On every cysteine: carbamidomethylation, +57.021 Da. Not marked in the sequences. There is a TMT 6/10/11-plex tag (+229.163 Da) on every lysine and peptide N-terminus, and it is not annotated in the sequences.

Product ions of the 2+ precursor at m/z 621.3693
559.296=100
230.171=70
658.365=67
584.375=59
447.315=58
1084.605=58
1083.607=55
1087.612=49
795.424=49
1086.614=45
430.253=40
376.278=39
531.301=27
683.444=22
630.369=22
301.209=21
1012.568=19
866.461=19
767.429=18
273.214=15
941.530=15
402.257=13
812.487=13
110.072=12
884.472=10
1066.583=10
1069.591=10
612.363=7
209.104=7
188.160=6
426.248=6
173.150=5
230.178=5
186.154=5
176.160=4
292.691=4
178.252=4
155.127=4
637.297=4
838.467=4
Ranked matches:
1) AEEVHAK (confidence 99%)
Chemical formula: C49[13C]8H94N12[15N]2O16 | Monoisotopic mass: 1240.7181 Da | Intensity explained: 70% | Bond coverage: 6 of 6 | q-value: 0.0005 | Species: Desulfitobacterium hafniense | Observed mass: 1240.724 Da | Order taken from the database: none
Identified fragments:
376.278 → y1
447.315 → y2
584.375 → y3
683.444 → y4
812.487 → y5
941.530 → y6
301.209 → b1
430.253 → b2
559.296 → b3
658.365 → b4
795.424 → b5
866.461 → b6
273.214 → a1
402.257 → a2
531.301 → a3
630.369 → a4
767.429 → a5
838.467 → a6
612.363 → precursor-H2O++
209.104 → internal HA
110.072 → H immonium
230.171 → intact tag

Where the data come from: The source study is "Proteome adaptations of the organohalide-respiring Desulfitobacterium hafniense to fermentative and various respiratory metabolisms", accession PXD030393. Sample from Desulfitobacterium hafniense DCB-2. Experimental condition: strain: DCB-2; material: cells; extract: OFF-Gel peptide fraction; fraction: 05. The proteins were cleaved with trypsin. Spectra were acquired by HCD fragmentation; the instrument was Orbitrap Fusion Lumos.